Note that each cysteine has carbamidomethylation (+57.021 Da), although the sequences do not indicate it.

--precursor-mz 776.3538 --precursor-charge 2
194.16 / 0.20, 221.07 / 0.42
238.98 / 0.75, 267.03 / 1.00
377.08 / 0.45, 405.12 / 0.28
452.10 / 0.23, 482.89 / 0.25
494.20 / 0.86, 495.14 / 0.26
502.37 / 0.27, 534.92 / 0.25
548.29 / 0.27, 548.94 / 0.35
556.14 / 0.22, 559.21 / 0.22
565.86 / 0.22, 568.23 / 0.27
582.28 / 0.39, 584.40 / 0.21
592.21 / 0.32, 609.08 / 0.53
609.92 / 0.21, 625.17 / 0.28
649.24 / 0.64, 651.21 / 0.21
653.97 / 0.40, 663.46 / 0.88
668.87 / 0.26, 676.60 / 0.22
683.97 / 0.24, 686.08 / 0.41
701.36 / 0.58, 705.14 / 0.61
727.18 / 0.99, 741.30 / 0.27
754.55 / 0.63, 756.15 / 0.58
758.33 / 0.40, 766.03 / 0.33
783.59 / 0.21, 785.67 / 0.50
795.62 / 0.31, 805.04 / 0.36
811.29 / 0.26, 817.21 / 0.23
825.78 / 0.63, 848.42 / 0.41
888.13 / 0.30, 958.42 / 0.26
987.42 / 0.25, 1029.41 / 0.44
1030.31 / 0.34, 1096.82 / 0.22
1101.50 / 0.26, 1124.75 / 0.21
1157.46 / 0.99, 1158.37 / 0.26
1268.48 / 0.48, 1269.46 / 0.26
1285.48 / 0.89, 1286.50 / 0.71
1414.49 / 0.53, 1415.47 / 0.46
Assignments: a2 = 238.98, b2 = 267.03, b3-H2O or y3-H2O = 377.08, b4 = 452.10, y4 = 494.20, b7 = 741.30, y7 = 811.29, y8 = 958.42, y9 = 1029.41, y9+i = 1030.31, y11 = 1157.46, y11+i = 1158.37, y12 = 1285.48, y12+i = 1286.50, y13 = 1414.49, y13+i = 1415.47
Match: HEQGAAFMADVYGR (99%)
Modified residues: none | Monoisotopic mass: 1550.6936 Da | Precursor error: -0.4 ppm | Backbone bonds with an ion: 8 of 13 | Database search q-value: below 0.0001 | Protein match: Acetolactate synthase, large subunit (Tery_1928, Q113Z1) | Protein positions: 46-59 | Species: Trichodesmium erythraeum | Measured neutral mass: 1550.693 Da

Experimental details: Source species: Trichodesmium erythraeum IMS101. Conditions of this sample: strain: IMS101. Enzyme used for proteolysis: trypsin. Measured on Orbitrap Fusion. Fragment masses are of low resolution, good to about 0.5 m/z.